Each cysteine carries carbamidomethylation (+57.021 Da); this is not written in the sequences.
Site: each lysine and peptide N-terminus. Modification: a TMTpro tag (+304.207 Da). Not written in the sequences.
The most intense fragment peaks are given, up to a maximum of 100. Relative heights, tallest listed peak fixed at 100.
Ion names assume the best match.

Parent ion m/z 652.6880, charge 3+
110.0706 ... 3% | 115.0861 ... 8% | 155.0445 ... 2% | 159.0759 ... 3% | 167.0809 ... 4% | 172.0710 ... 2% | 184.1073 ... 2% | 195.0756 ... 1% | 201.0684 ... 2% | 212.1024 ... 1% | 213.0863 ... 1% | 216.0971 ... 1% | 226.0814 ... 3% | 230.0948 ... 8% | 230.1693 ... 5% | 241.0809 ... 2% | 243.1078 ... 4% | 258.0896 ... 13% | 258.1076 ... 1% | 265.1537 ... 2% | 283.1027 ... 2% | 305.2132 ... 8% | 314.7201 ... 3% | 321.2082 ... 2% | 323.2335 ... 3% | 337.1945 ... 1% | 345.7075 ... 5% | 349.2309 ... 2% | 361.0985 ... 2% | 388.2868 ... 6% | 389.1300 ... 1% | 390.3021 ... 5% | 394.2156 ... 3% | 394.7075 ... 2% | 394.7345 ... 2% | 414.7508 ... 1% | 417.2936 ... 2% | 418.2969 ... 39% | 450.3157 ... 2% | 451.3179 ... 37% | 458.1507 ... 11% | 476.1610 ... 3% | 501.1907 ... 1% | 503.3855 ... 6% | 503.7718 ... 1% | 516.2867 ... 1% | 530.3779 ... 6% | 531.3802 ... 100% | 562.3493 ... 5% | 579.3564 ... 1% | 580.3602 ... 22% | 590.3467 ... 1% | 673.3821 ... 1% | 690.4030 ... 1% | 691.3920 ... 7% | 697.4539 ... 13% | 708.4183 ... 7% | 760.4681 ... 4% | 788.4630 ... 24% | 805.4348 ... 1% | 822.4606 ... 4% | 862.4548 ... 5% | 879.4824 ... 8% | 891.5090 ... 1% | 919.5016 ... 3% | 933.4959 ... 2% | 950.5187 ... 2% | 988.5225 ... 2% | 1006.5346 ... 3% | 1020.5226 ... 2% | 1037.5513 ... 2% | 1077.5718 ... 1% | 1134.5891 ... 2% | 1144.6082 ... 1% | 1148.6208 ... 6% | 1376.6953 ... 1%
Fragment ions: y1 +K 451.32 | y2 +E 580.36 | y3 +Q 708.42 | y4 +N 822.46 | y5 +G 879.48 | y6 +A 950.52 | y7 +S 1037.55 | b1 +L 418.30 | b2 +I 531.38 | b4 +PC 788.46 | b5 +M 919.50 | b6 +S 1006.53 | b7 +A 1077.57 | b8 +G 1134.59 | b10 +NQ 1376.70 | y2-H2O 562.35 | y3-H2O 690.40 | y3-NH3 691.39 | y3-H2O^2+ 345.71 | y4-NH3 805.43 | y5-NH3 862.45 | y6-NH3 933.50 | y7-NH3 1020.52 | b6-H2O 988.52 | a1 390.30 | a2 503.39 | a4 760.47 | a5 891.51 | internal-SA 159.08 | internal-GN 172.07 | internal-SAG 216.10 | internal-PC-CO 230.09 | internal-NQ 243.11 | internal-PC 258.09 | internal-QE 258.11 | internal-PCM 389.13 | internal-PCMS 476.16 | cleaved tag 305.21
Leading candidate: LIPCMSAGNQEK (firm)
Modifications: only the fixed ones | Monoisotopic mass: 1955.0465 Da | Error: -2.2 ppm | Share of listed intensity explained: 76% | Residues whose order the peaks leave open: P3-C4

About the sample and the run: Peptides were generated by digestion with trypsin. The mass spectrometer used for acquisition was Orbitrap Exploris 480. The peak lists were processed by MaxQuant, which moves fragments of known charge to their 1+ m/z.